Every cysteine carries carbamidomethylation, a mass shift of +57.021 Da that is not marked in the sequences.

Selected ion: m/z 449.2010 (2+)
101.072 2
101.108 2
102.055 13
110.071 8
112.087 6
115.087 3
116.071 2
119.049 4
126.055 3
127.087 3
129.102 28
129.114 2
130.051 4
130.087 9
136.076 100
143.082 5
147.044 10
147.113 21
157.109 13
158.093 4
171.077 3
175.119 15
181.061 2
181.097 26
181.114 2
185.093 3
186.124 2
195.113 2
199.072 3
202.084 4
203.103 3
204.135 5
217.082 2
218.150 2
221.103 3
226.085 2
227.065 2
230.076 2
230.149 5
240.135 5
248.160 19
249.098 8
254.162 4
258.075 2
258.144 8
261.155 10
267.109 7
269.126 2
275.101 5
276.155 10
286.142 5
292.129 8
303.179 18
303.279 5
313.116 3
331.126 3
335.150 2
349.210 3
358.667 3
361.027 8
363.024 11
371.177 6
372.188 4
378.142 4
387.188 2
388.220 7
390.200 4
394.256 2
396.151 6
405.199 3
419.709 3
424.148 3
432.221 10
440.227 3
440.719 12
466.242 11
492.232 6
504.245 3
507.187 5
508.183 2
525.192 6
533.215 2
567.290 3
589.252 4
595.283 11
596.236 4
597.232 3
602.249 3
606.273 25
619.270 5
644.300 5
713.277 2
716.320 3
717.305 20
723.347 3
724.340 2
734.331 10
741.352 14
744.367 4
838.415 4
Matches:
#1 YQNSEEK | 0.99
Modifications: none; Formula: C37H56N10O16; Bond coverage: 6 of 6; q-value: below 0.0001; Neutral mass: 896.387 Da; Order taken from the database: none
Peaks accounted for:
  101.072 Q immonium
  101.108 K immonium
  102.055 E immonium
  129.102 y1-H2O
  130.087 y1-NH3
  136.076 Y immonium
  147.113 y1
  258.144 y2-H2O
  275.101 b2-NH3
  276.155 y2
  292.129 b2
  313.116 int. NSE-H2O
  331.126 int. NSE
  358.667 y6-H2O++
  387.188 y3-H2O
  405.199 y3
  492.232 y4
  589.252 y5-NH3
  606.273 y5
  716.320 y6-H2O
  717.305 y6-NH3
  734.331 y6
Likely interfering peptide: RPPDEQR [z=2] - y1 175.119, b2 254.162, y2 303.179, y3 432.221, b4 466.242, b5 595.283, y5 644.300, b6 723.347, y6 741.352

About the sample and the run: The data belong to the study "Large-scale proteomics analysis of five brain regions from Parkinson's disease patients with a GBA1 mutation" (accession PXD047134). Sample organism: Homo sapiens. Protein cleavage by trypsin. Fragmentation was carried out by HCD, with Q Exactive HF as the instrument.